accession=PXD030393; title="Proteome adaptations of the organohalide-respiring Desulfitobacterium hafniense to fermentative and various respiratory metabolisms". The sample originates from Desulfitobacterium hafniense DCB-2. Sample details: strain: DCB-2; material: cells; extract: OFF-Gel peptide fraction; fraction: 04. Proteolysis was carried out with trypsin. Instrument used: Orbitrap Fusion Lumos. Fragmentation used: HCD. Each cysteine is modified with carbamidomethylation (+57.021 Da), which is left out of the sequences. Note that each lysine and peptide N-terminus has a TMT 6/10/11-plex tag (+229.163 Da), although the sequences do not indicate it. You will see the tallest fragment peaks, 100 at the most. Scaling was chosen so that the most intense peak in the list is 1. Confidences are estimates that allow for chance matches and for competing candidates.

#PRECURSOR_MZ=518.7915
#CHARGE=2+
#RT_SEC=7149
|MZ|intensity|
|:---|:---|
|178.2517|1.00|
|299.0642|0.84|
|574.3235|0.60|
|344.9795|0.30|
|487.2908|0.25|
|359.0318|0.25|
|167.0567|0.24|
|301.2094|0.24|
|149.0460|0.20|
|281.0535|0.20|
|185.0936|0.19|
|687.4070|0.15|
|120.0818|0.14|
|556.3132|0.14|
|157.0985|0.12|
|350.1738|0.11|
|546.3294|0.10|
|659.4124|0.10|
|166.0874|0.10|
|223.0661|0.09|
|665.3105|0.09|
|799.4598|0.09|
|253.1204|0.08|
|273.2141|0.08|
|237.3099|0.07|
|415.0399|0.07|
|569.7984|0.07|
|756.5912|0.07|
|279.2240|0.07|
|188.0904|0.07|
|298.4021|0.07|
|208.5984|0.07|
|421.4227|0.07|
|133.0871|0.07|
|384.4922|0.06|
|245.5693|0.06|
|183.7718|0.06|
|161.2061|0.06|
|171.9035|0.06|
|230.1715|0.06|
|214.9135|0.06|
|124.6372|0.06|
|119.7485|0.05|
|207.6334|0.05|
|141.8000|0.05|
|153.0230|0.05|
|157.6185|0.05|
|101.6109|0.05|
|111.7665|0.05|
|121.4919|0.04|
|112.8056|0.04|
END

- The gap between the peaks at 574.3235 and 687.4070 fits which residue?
  The interval measures 113.0835 and matches leucine or isoleucine (L/I), residue mass 113.0841.

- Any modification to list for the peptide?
  No modifications to list.

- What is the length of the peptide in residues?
  The peptide is 7 residues long.

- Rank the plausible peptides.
  * AWSLPSF (prob. 99%)

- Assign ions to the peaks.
  * 574.32 = b3+
* 487.29 = b2+
* 301.21 = b1+
* 687.41 = b4+
* 120.08 = F immonium
* 556.31 = b3-H2O+
* 350.17 = y3+
* 546.33 = a3+
* 659.41 = a4+
* 166.09 = y1+
* 253.12 = y2+
* 273.21 = a1+
* 230.17 = whole tag

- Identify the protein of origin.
  Cell divisionFtsK/SpoIIIE (Dhaf_2954, B8FYQ4), residues 395 to 401.

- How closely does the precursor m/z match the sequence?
  Theoretical m/z = 518.7869, thus error = +8.9 ppm.